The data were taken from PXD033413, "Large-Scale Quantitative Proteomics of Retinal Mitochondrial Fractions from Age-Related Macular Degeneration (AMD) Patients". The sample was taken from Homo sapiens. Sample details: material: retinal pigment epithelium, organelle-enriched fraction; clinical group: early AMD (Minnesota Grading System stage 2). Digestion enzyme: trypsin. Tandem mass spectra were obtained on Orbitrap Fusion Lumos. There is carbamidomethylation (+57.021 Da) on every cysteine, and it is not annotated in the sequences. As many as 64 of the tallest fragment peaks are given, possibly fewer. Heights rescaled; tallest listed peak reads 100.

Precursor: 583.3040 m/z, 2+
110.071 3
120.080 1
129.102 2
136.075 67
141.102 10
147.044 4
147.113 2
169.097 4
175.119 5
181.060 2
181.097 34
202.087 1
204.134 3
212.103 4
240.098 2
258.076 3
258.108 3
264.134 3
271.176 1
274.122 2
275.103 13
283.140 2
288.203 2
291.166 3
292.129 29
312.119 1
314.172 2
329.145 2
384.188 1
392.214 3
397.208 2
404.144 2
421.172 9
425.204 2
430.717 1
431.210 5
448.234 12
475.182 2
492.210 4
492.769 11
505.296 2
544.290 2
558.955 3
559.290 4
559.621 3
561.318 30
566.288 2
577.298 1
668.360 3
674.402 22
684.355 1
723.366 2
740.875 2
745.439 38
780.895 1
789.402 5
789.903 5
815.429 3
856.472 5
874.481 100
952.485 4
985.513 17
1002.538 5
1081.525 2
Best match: YQEAIICLR
Reliability: 99%
Modifications: only the fixed ones
Elemental formula: C51H84N14O15S
Precursor mass error: -2.3 ppm
Explained intensity: 75%
Bonds covered: 8 of 8
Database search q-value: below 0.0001
Protein: Aryl-hydrocarbon-interacting protein-like 1 (AIPL1, Q9NZN9)
Species: Homo sapiens
Annotation: 136.08 (immonium Y); 175.12 (y1); 240.10 (internal QE-H2O); 258.11 (internal QE); 264.13 (a2); 271.18 (y2-NH3); 274.12 (b2-H2O); 275.10 (b2-NH3); 288.20 (y2); 292.13 (b2); 314.17 (internal EAI); 329.15 (internal QEA); 404.14 (b3-NH3); 421.17 (b3); 431.21 (y3-NH3); 448.23 (y3); 475.18 (b4-NH3); 492.21 (b4); 492.77 (y8-H2O(2+)); 544.29 (y4-NH3); 561.32 (y4); 674.40 (y5); 745.44 (y6); 856.47 (y7-H2O); 874.48 (y7); 985.51 (y8-NH3); 1002.54 (y8)
Probably mixed in: APPNATLEHFYLTSGK/3 at m/z 582.63, with 147.11 (y1); 169.10 (b2); 204.13 (y2); 291.17 (y3); 392.21 (y4); 505.30 (y5); 668.36 (y6); 815.43 (y7); 952.49 (y8); 1081.53 (y9)